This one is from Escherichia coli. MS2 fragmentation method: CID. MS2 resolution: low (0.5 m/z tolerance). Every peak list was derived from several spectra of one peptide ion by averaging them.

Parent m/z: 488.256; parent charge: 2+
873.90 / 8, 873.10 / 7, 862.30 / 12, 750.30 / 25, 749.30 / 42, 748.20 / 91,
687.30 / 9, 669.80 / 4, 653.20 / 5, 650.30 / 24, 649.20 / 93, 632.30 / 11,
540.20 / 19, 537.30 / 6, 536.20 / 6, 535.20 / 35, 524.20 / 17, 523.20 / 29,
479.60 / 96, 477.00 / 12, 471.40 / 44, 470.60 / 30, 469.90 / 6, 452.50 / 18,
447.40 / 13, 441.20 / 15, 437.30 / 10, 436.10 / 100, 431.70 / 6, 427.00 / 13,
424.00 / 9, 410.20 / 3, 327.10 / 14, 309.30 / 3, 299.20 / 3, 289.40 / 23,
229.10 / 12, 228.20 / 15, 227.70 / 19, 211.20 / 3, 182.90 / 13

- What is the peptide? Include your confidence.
  1. LNVNVM(ox)NR | 0.99

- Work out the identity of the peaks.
  436.10 y3
535.20 y4
649.20 y5
748.20 y6
862.30 y7
431.70 y7²⁺
327.10 b3
441.20 b4
540.20 b5
687.30 b6
211.20 b2-NH3
523.20 b5-NH3
299.20 a3
437.30 y3 13C
536.20 y4 13C
650.30 y5 13C
749.30 y6 13C

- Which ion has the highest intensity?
  The peak at m/z 436.10 is y3: the last 3 residues (MNR), charge 1+.

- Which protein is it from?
  Formate acetyltransferase 1 (pflB, P09373), residues 706 to 713 (not unique: other genes encoding it, 1).

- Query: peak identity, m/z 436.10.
  Ion y3 is the peak at m/z 436.10: the last 3 residues (MNR), charge 1+.